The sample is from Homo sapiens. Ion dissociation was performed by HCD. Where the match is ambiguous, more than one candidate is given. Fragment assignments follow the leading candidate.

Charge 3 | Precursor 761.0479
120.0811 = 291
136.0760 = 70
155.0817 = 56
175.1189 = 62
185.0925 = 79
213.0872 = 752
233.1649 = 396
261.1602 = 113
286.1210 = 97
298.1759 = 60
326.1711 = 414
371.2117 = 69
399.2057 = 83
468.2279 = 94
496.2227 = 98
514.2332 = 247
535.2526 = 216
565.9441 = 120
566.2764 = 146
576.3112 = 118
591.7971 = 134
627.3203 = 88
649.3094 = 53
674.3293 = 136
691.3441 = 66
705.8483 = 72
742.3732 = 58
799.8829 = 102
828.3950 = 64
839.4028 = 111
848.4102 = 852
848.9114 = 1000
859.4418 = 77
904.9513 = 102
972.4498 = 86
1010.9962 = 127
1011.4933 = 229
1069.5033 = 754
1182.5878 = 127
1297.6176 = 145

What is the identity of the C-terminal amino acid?
The residue is arginine (R).

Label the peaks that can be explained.
175.1189 = y1 +R, 576.3112 = y5, 691.3441 = y6 +D, 828.3950 = y7 +H, 972.4498 = y9 +GS, 1069.5033 = y10 +P, 535.2526 = y10(2+), 1182.5878 = y11 +L, 591.7971 = y11(2+), 1297.6176 = y12 +D, 649.3094 = y12(2+), 705.8483 = y13(2+) +I, 799.8829 = y15(2+) +GM, 848.4102 = y16(2+) +P, 904.9513 = y17(2+) +L, 1010.9962 = y19(2+) +PD, 674.3293 = y19(3+), 261.1602 = b2 +FL, 839.4028 = y16-18(2+), 233.1649 = a2, 155.0817 = internal PG, 185.0925 = internal PD-28, 213.0872 = internal PD, 286.1210 = internal PGM, 326.1711 = internal LPD, 399.2057 = internal LPGM, 514.2332 = internal PGMID, 627.3203 = internal PGMIDL, 120.0811 = F immonium, 848.9114 = y16(2+) 13C, 1011.4933 = y19(2+) 13C

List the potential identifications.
{"FLPDLPGMIDLPGSHDNSSLR": "99%"}